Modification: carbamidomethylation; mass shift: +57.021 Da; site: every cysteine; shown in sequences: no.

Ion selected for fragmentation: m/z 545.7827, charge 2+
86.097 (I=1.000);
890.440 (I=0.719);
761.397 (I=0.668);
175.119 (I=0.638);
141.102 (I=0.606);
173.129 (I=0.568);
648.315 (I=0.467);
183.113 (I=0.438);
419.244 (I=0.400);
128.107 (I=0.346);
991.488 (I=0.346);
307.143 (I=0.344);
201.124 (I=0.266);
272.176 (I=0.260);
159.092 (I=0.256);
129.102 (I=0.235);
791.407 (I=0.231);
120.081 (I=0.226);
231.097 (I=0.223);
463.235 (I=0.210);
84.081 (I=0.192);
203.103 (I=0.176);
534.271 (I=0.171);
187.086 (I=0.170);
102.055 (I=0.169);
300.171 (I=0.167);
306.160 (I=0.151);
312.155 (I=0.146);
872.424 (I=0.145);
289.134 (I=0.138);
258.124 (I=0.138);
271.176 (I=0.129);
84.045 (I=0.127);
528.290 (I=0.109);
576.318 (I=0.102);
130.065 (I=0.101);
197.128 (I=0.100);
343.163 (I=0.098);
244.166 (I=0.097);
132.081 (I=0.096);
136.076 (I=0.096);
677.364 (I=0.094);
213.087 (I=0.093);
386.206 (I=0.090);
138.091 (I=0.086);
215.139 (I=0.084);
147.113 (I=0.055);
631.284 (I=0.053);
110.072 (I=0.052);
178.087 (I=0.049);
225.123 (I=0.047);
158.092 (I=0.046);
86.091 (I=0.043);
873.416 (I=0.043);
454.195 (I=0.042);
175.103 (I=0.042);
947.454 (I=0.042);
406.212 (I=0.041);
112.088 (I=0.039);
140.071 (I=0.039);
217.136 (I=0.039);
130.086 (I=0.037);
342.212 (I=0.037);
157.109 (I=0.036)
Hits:
#1 VTELNDLMR [very high]
Molecular formula: C45H79N13O16S
Precursor mass error: +1.8 ppm
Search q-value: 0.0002
From protein: Microtubule-associated protein futsch (DPMN_103399, A0A9D4H9P8)
Residues: 183-191
Organism: Dreissena polymorpha
Fragment ions:
175.119  y1
306.160  y2
419.244  y3
534.271  y4
648.315  y5
761.397  y6
890.440  y7
991.488  y8
201.124  b2
157.109  y1-H2O
158.092  y1-NH3
289.134  y2-NH3
631.284  y5-NH3
872.424  y7-H2O
873.416  y7-NH3
183.113  b2-H2O
312.155  b3-H2O
173.129  a2
203.103  internal TE-CO
213.087  internal TE-H2O
231.097  internal TE
343.163  internal LND
84.045  imm(E-H2O)
86.097  imm(L/I)
102.055  imm(E)
112.088  imm(R-NH3)

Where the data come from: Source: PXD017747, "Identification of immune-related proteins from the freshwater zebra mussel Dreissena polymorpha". The sample was sourced from Dreissena polymorpha. Proteins were subjected to digestion with trypsin. The instrument in this experiment was Q Exactive HF.